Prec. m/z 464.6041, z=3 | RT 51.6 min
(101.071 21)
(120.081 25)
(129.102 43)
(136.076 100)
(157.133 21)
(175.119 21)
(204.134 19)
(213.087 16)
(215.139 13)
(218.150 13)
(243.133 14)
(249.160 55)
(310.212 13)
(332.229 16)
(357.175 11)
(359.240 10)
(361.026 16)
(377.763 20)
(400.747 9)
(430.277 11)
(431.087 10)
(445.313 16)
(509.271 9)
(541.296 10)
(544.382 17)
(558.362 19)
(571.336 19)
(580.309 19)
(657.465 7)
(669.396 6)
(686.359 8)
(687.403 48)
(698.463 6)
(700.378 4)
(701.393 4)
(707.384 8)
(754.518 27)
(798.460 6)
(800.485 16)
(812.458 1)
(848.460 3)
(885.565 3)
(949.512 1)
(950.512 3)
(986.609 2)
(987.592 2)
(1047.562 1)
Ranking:
- YIETMPLVIKGK - 0.99
Mods: none
Bonds covered: 8 of 11
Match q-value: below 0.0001
Order taken from the database: Y1-E3, G11-K12
Ion assignments: y2 (204.134), y3 (332.229), y4 (445.313), y5 (544.382), y6 (657.465), y7 (754.518), y7 2+ (377.763), y8 (885.565), y9 (986.609), y1-H2O (129.102), a2 (249.160), internal-PLV (310.212), imm. Y (136.076)
Probably mixed in: RPFVAINYAAIR/3 at m/z 464.27, with y1 (175.119), y3 (359.240), y4 (430.277), b5 (571.336), y6 (707.384), b7 (798.460)

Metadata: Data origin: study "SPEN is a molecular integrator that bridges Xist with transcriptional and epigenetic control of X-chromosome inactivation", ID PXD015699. In terms of species, the sample is from Mus musculus. Recorded for this sample: material: nuclear extract; extract: GFP-trap immunoprecipitate. The digestion used trypsin. Data were collected with HCD fragmentation on Q Exactive HF-X.